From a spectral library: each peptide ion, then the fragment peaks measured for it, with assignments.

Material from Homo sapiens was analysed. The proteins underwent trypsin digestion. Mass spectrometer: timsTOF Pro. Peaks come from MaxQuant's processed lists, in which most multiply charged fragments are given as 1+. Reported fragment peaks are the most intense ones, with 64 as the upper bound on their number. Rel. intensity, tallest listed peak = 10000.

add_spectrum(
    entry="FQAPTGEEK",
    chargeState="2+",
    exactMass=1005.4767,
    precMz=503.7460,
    peaks=[(259.107, 727, "b2-NH3"), (265.118, 105), (276.134, 1048, "b2"), (276.152, 415, "y2"), (278.135, 175), (289.163, 236), (302.148, 161), (321.660, 198, "y6-H2O 2+"), (330.667, 104, "y6 2+"), (347.170, 318, "b3"), (368.132, 112), (371.161, 102), (385.169, 600, "int PTGE"), (385.253, 312), (387.191, 143, "y3-H2O"), (405.193, 273, "y3"), (421.708, 457), (427.176, 237), (438.723, 162), (448.212, 204), (453.278, 189), (456.208, 529), (462.220, 870, "y4"), (495.238, 202, "precursor-NH3 2+"), (496.258, 234), (513.354, 363), (514.215, 490, "int PTGEE"), (514.357, 473), (524.275, 225), (532.231, 328), (532.304, 191), (546.258, 201), (563.269, 1354, "y5"), (583.331, 373), (585.254, 749), (603.354, 196), (604.279, 225), (612.418, 220), (613.423, 347), (634.244, 227), (642.315, 491, "y6-H2O"), (660.322, 7456, "y6"), (677.309, 156), (694.344, 270), (698.360, 121), (713.348, 389, "y7-H2O"), (714.368, 826), (731.360, 10000, "y7"), (733.307, 790), (741.482, 338), (747.357, 155), (761.336, 235), (766.380, 335), (794.342, 115), (808.366, 104), (826.369, 131), (828.426, 104), (832.452, 113), (842.392, 2236, "y8-NH3"), (859.421, 637, "y8"), (894.447, 101), (909.404, 195), (1007.535, 320)]
)
Assignment confidence: 0.99

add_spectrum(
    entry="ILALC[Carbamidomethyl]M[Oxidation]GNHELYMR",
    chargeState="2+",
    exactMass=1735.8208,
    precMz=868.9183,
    peaks=[(297.190, 1179), (298.212, 1966, "b3"), (302.133, 854), (306.156, 612, "y2"), (325.185, 3161), (341.180, 1041), (345.158, 504, "int ALC[Carbamidomethyl]"), (371.189, 931), (396.223, 706), (399.188, 607), (411.294, 603, "b4"), (451.186, 478), (458.240, 380, "int LALC[Carbamidomethyl]"), (469.223, 2505, "y3"), (482.259, 598), (484.275, 915), (512.271, 2032), (551.319, 2718), (552.197, 620), (568.345, 7226), (581.295, 593), (582.304, 2658, "y4"), (608.300, 789), (609.283, 923), (622.354, 721), (626.315, 4242), (639.383, 4271), (711.352, 2124, "y5"), (711.794, 392, "y11-NH3 2+"), (721.809, 348), (722.321, 382), (725.337, 381), (747.328, 610, "y12-NH3 2+"), (778.410, 407), (794.389, 567), (794.903, 448), (803.865, 616, "y13-NH3 2+"), (825.449, 897), (848.418, 1824, "y6"), (850.413, 420), (851.461, 466), (852.451, 612), (854.501, 344), (1003.458, 387), (1019.480, 2313, "y8"), (1102.508, 1734, "y9-CH4SO"), (1127.531, 376), (1131.484, 487), (1166.508, 539, "y9"), (1166.522, 653), (1235.520, 437), (1262.545, 2819, "y10-CH4SO"), (1326.535, 3977, "y10"), (1327.570, 657), (1375.626, 1598, "y11-CH4SO"), (1439.627, 2653, "y11"), (1446.662, 3306, "y12-CH4SO"), (1510.666, 5539, "y12"), (1543.707, 396), (1559.741, 721, "y13-CH4SO"), (1623.747, 2329, "y13"), (1672.837, 7323), (1719.820, 1745), (1736.836, 10000, "precursor")]
)
Assignment confidence: 0.99